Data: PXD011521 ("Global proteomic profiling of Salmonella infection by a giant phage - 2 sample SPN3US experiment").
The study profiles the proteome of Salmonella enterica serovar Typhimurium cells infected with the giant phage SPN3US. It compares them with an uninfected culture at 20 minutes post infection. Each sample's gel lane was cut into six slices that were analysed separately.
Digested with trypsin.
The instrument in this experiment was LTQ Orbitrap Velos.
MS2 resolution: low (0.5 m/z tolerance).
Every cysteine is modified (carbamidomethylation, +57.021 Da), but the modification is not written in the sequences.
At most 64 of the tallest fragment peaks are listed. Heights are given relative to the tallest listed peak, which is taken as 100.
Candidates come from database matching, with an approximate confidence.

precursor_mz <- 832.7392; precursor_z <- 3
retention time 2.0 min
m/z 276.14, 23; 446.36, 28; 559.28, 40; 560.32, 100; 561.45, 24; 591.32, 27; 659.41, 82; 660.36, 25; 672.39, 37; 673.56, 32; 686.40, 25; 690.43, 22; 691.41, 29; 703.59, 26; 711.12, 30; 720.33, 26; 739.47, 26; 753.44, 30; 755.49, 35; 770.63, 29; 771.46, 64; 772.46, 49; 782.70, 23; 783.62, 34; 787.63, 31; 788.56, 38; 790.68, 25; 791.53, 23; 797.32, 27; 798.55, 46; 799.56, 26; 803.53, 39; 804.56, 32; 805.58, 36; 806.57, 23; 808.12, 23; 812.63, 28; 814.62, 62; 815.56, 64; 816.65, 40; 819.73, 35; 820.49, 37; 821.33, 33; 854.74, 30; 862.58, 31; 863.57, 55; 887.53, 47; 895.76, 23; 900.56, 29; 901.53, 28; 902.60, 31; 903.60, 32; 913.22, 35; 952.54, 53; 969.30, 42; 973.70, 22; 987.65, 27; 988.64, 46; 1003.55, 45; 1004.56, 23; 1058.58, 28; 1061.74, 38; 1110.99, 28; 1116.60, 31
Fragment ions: 276.14 [y2], 446.36 [y4], 560.32 [y5], 659.41 [y6], 772.46 [y7], 887.53 [y8], 988.64 [y9], 691.41 [y12 2+], 720.33 [y13 2+], 863.57 [y16 2+], 913.22 [y17 2+], 559.28 [b6], 672.39 [b7], 771.46 [b8], 900.56 [b9], 987.65 [b10], 1058.58 [b11], 805.58 [b16 2+], 1061.74 [b21 2+], 1110.99 [b22 2+], 753.44 [b8-H2O], 969.30 [b19 2+ or y18 2+], 561.45 [y5 M+1], 660.36 [y6 M+1]
Call: VDTGSVLVESAGETM[+31.9898]TDIVNAVTR
Match confidence: 85%
Elemental formula: C102H174N28O42S | Share of listed intensity explained: 43% | Backbone bonds with an ion: 15 of 23 | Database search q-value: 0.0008 | Measured neutral mass: 2495.196 Da